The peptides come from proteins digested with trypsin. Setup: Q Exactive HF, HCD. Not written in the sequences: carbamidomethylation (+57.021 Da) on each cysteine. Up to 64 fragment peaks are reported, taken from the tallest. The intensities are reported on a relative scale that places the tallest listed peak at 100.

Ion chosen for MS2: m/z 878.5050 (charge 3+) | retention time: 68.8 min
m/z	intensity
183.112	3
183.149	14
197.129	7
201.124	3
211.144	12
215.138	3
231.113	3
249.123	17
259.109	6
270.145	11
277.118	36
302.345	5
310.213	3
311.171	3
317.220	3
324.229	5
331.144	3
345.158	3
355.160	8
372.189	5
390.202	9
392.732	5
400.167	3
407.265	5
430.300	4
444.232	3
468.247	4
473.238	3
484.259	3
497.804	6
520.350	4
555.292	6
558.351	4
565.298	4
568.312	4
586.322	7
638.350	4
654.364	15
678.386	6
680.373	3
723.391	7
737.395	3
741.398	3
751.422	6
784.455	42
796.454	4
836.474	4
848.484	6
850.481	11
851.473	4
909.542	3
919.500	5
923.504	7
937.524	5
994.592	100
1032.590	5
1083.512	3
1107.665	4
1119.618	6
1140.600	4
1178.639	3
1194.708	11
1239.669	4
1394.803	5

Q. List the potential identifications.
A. EFLPVPIICAVSISIPLPEQIGIK (high, 99%)

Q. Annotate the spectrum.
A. internal-SI-H2O = 183.112; internal-LP-CO = 183.149; internal-PV = 197.129; internal-SI = 201.124; internal-LP = 211.144; a2 = 249.123; b2-H2O = 259.109; b2 = 277.118; internal-LPV = 310.213; y3 = 317.220; internal-PII = 324.229; internal-CAV = 331.144; internal-ICA = 345.158; internal-PEQ = 355.160; b3-H2O = 372.189; b3 = 390.202; y7++ = 392.732; internal-LPVP = 407.265; y4 = 430.300; internal-LPEQ = 468.247; internal-PIIC = 484.259; y9++ = 497.804; internal-PVPII = 520.350; internal-PIICA = 555.292; y5 = 558.351; internal-PLPEQ = 565.298; b5-H2O = 568.312; b5 = 586.322; internal-PEQIGI = 638.350; internal-PIICAV = 654.364; y7 = 784.455; b7 = 796.454; b8 = 909.542; y9 = 994.592; y10 = 1107.665; b10 = 1140.600; y11 = 1194.708; b11 = 1239.669; y13 = 1394.803